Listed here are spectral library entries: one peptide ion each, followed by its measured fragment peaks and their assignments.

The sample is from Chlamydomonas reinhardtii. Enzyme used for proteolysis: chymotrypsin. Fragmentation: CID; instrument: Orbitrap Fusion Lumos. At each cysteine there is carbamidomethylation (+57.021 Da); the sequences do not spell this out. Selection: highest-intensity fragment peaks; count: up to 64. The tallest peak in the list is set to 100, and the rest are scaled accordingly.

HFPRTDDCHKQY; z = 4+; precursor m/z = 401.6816
136.076 ... 8 <immonium Y>
165.054 ... 4
166.086 ... 5
182.081 ... 7 <y1>
257.139 ... 4 <a2>
285.134 ... 12 <b2>
313.194 ... 2
345.162 ... 3
345.654 ... 3
351.536 ... 7
359.160 ... 6
359.651 ... 11 <y5-NH3(2+)>
368.165 ... 83 <y5(2+)>
377.684 ... 6 <b6(2+)>
380.166 ... 8
381.711 ... 3
381.961 ... 3
385.718 ... 3
385.967 ... 3
386.175 ... 3
386.215 ... 4
386.427 ... 3
386.462 ... 3
389.497 ... 3 <b9(3+)>
390.181 ... 17
390.428 ... 35
390.678 ... 30
390.896 ... 5
392.716 ... 9
392.966 ... 11
395.896 ... 2
396.571 ... 5
425.679 ... 4 <y6(2+)>
425.919 ... 2
426.192 ... 2 <b7-H2O(2+)>
426.251 ... 3
432.195 ... 12 <b10(3+)>
433.769 ... 3
435.198 ... 100 <b7(2+)>
437.254 ... 2
438.233 ... 5 <y3>
440.531 ... 2 <y10(3+)>
440.726 ... 3
440.865 ... 4
443.712 ... 2
463.614 ... 4
468.877 ... 3
469.211 ... 7
474.882 ... 24 <b11(3+)>
475.215 ... 26 <b11(3+) M+1>
479.939 ... 36
480.273 ... 39
480.885 ... 30
489.553 ... 7 <y11(3+)>
489.888 ... 8 <y11(3+) M+1>
501.602 ... 4
511.298 ... 21
512.822 ... 5
567.841 ... 4
569.755 ... 4
579.264 ... 2
585.262 ... 10 <int PRTDD>
647.790 ... 3 <b10(2+)>
732.331 ... 4
Reliability: very strong